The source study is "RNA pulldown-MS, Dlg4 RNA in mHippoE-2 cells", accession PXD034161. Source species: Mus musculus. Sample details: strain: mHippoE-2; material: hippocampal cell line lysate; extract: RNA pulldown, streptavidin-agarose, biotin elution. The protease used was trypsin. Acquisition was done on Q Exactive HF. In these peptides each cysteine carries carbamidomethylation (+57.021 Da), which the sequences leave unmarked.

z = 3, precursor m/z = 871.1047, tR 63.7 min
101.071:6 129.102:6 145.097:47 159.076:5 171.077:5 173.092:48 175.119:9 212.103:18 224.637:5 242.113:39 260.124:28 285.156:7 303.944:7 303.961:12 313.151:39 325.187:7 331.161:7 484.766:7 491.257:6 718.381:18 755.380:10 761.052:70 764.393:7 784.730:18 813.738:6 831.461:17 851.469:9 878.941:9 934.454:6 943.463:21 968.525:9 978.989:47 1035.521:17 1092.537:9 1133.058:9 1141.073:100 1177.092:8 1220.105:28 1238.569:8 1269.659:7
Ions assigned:
mz,ion
175.119,y1
491.257,y5
718.381,y7
831.461,y8
968.525,y9
484.766,y9 2+
1269.659,y12
878.941,y16 2+
943.463,y17 2+
978.989,y18 2+
1035.521,y19 2+
1092.537,y20 2+
1141.073,y21 2+
784.730,y22 3+
1220.105,y23 2+
813.738,y23 3+
173.092,b2
260.124,b3
331.161,b4
755.380,y14-NH3 2+
934.454,y17-H2O 2+
242.113,b3-H2O
313.151,b4-H2O
145.097,a2
159.076,int. AS
212.103,int. PN
325.187,int. PNL
Potential peptides:
1. TASAPNLAETEKETAEHLNLAGTSR (prob. 99%)
Chemical formula: C108H179N33O42 | Mass error: +1.4 ppm | Backbone bonds with an ion: 14 of 24 | Precursor neutral mass: 2610.292 Da | Residues the ladder does not order: T1-A2, T10-E13, T14-E16, N19-L20, A21-S24